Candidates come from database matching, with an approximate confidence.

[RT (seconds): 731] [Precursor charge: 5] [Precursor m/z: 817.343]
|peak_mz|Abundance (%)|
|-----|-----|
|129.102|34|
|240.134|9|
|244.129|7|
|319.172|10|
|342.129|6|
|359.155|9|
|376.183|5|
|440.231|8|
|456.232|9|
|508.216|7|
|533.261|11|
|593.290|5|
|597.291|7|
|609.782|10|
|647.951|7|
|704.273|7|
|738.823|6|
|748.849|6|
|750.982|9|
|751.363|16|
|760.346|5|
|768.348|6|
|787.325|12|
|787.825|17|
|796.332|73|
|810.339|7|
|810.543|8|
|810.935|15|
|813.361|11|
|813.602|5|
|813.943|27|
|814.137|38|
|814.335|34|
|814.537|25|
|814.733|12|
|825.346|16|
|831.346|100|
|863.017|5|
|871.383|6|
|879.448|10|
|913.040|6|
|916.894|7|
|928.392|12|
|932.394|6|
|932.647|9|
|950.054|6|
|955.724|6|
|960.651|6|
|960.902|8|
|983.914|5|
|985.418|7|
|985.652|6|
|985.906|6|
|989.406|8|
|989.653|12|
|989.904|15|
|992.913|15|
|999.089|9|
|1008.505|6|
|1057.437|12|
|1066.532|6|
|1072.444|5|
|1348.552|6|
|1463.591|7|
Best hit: KDDSEEEKEKEEDPGSHEEDDESSEQGEKGTHHGSR
Est. probability: 99%
PTMs: none
Formula: C160H244N50O76
Bond coverage: 20 of 35
Protein's organism: Homo sapiens
Neutral mass: 4081.679 Da
Interpreted peaks: b2+ (244.129), y3+ (319.172), b3-NH3+ (342.129), b3+ (359.155), y7++ (376.183), y8++ (440.231), y4+ (456.232), PGSHE internal (508.216), y10++ (533.261), y5+ (593.290), y11++ (597.291), b10++ (609.782), b6+ (704.273), b12++ (738.823), y14++ (748.849), y20+++ (750.982), y7+ (751.363), b13-H2O++ (787.325), b13-NH3++ (787.825), b13++ (796.332), y15++ (813.361), precursor-NH3^5 (813.943), precursor-NH3^5 isotope (814.137), precursor-NH3^5 2nd isotope (814.335), precursor-NH3^5 3rd isotope (814.537), y23+++ (831.346), b22+++ (863.017), y8+ (879.448), b16++ (916.894), y17++ (928.392), y26+++ (955.724), y18-H2O++ (983.914), b17++ (985.418), y18++ (992.913), y9+ (1008.505), y19++ (1057.437), b9-H2O+ (1072.444)

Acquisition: The sample under study is from Homo sapiens. Protease for the digest: trypsin. Acquired with HCD fragmentation.